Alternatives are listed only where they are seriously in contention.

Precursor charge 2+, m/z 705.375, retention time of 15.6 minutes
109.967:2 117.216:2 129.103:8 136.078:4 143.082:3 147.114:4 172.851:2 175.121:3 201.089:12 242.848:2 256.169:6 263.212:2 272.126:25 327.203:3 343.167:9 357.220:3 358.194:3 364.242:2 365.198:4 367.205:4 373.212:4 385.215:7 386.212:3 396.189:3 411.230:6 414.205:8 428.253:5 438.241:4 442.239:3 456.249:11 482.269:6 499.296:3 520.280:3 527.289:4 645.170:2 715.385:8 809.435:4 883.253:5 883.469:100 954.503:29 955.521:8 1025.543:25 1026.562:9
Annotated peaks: y1 at 175.121; y7 at 715.385; y7++ at 358.194; y9 at 883.469; y9++ at 442.239; y10 at 954.503; y11 at 1025.543; b2 at 201.089; b3 at 272.126; b4 at 385.215; b5 at 456.249; b6 at 527.289; b4-H2O at 367.205; b5-H2O at 438.241; a5 at 428.253; int. AA at 143.082; int. ALA at 256.169; int. ALAA at 327.203; int. AAAE at 343.167
Interpretation: AEALAAPAPAAAETR 99%
Mods: none
Formula: C60H100N18O21
Theoretical neutral mass: 1408.7310 Da
Share of listed intensity explained: 73%
Cleavages seen: 7 of 14
Precursor neutral mass: 1408.735 Da
Order not shown by the fragments: A1-E2, P7-A8, P9-T14

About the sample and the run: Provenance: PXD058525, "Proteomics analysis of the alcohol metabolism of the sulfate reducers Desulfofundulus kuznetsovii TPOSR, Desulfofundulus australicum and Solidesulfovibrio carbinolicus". The digest was prepared with trypsin. The instrument was Orbitrap Exploris 480, and the fragmentation method was HCD.